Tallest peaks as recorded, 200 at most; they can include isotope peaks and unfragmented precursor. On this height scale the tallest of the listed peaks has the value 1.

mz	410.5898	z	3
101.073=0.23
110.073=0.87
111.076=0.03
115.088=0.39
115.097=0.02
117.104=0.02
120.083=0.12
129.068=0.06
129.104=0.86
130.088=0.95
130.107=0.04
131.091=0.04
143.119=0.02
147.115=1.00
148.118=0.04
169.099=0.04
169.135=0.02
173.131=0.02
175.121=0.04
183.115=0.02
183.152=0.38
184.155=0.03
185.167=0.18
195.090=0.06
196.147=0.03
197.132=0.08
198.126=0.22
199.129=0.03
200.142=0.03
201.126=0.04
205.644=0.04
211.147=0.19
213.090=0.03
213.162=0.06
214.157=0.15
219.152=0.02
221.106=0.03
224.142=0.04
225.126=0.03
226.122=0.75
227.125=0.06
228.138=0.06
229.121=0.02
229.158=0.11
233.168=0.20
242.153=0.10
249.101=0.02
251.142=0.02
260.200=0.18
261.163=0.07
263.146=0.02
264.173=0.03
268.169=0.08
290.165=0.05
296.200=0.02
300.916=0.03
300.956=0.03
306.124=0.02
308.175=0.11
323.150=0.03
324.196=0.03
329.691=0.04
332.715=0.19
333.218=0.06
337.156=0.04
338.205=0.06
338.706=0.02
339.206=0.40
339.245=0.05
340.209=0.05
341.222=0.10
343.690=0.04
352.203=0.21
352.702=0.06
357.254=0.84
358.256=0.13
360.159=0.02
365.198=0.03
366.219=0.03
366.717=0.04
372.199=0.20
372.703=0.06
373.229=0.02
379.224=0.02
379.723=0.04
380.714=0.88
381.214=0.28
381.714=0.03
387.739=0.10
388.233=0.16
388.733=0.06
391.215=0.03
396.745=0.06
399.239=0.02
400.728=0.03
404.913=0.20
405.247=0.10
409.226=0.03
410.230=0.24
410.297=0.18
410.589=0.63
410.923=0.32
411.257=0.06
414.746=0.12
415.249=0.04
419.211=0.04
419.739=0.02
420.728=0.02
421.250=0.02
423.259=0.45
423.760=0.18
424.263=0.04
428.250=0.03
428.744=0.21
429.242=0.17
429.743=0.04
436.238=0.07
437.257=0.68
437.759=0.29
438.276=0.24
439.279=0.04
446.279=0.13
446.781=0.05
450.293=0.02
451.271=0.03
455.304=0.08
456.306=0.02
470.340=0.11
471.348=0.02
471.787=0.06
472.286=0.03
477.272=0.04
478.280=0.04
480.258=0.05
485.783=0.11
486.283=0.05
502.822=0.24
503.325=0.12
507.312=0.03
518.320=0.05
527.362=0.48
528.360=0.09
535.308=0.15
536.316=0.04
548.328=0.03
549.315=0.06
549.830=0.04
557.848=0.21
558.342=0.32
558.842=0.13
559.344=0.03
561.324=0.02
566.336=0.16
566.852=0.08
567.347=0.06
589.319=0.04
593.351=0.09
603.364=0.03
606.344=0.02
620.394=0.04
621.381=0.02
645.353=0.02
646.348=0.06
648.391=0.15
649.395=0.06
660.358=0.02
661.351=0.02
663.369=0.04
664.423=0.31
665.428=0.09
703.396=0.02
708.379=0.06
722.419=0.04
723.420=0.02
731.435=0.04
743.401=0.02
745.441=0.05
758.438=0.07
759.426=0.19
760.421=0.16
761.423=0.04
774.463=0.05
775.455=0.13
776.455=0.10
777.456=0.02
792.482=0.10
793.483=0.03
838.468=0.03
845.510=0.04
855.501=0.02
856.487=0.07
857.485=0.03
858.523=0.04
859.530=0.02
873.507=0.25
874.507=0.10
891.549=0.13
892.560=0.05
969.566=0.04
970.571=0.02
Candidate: PQLVQHGLPLK
P(correct): 0.99
Other contenders: none in contention
Modifications: none
Elemental formula: C57H96N16O14
Theoretical neutral mass: 1228.7292 Da
Protein: Pyruvate dehydrogenase E1 component subunit alpha (pdhA, A0AAW9K911)
Location: 108-118
Peptide ends: one end was not made by the enzyme
Order not shown by the fragments: none
Assigned peaks:
| m/z | ion |
|---|---|
| 147.12 | y1 |
| 130.09 | y1-NH3 |
| 380.71 | b7++ |
| 110.07 | Imm-H |
| 129.10 | y1-H2O |
| 357.25 | y3 |
| 226.12 | b2 |
| 437.26 | b8++ |
| 410.59 | prec+++ |
| 527.36 | y5 |
| 339.21 | b3 |
| 183.15 | int LP-CO |
| 558.34 | y10-NH3++ |
| 410.92 | prec+++ isotope |
| 664.42 | y6 |
| 437.76 | b8++ isotope |
| 381.21 | b7++ isotope |
| 873.51 | b8 |
| 438.28 | b4 |
| 502.82 | y9++ |
| 101.07 | Imm-Q |
| 198.13 | a2 |
| 428.74 | b8-NH3++ |
| 352.20 | b6++ |
| 372.20 | b7-NH3++ |
| 404.91 | prec-NH3+++ |
| 332.72 | y6++ |
| 211.15 | int LP |
| 185.17 | int LV-CO |
| 260.20 | y2 |
| 429.24 | b8-NH3++ isotope |
| 566.34 | b5 |
| 388.23 | y7-NH3++ |
| 214.16 | int QL-CO |
| 558.84 | y10-NH3++ isotope |
| 446.28 | y8++ |
| 775.46 | y7-NH3 |
| 358.26 | y3 isotope |
| 891.55 | y8 |
| 503.33 | y9++ isotope |
| 485.78 | b9++ |
| 470.34 | y4 |
| 308.18 | int HGL |
| 405.25 | prec-NH3+++ isotope |
| 242.15 | int QL |
| 792.48 | y7 |
| 776.46 | y7-NH3 isotope |
| 341.22 | int QLV |
| 874.51 | b8 isotope |
| 528.36 | y5 isotope |
| 665.43 | y6 isotope |
| 268.17 | int GLP |
| 566.85 | y10++ |
| 436.24 | int QHGL |
| 388.73 | y7-NH3++ isotope |
| 195.09 | int HG |
| 227.13 | b2 isotope |
| 213.16 | int LV |
| 549.32 | b5-NH3 |
| 411.26 | prec+++ 2nd isotope |
| 228.14 | int VQ |
| 372.70 | b7-NH3++ isotope |
| 352.70 | b6++ isotope |
| 396.75 | y7++ |
| 333.22 | y6++ isotope |
| 446.78 | y8++ isotope |
| 486.28 | b9++ isotope |
| 340.21 | b3 isotope |
| 339.25 | y3-H2O |
| 892.56 | y8 isotope |
| 343.69 | b6-NH3++ |
| 439.28 | b4 isotope |
| 130.11 | y1-H2O isotope |
| 429.74 | b8-NH3++ 2nd isotope |
| 148.12 | y1 isotope |
| 131.09 | y1-NH3 isotope |
| 478.28 | int LVQH |
| 845.51 | a8 |
| 477.27 | b9-NH3++ |
| 323.15 | int QHG |
| 793.48 | y7 isotope |
| 548.33 | b5-H2O |
| 111.08 | Imm-H isotope |
| 428.25 | b8-H2O++ |
| 365.20 | int VQH |
| 559.34 | y10-NH3++ 2nd isotope |
| 200.14 | int VQ-CO |
| 381.71 | b7++ 2nd isotope |
| 184.16 | int LP-CO isotope |
| 199.13 | a2 isotope |
| 703.40 | b6 |
| 421.25 | b4-NH3 |
| 777.46 | y7-NH3 2nd isotope |
| 855.50 | b8-H2O |

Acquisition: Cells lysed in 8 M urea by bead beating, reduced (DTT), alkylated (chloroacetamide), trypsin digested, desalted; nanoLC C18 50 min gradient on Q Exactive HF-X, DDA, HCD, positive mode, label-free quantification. Experimental condition: material: bacterial cells; medium: meat simulation medium; time: exponential growth phase. The proteins had been digested by trypsin. Acquisition: HCD on Q Exactive HF-X.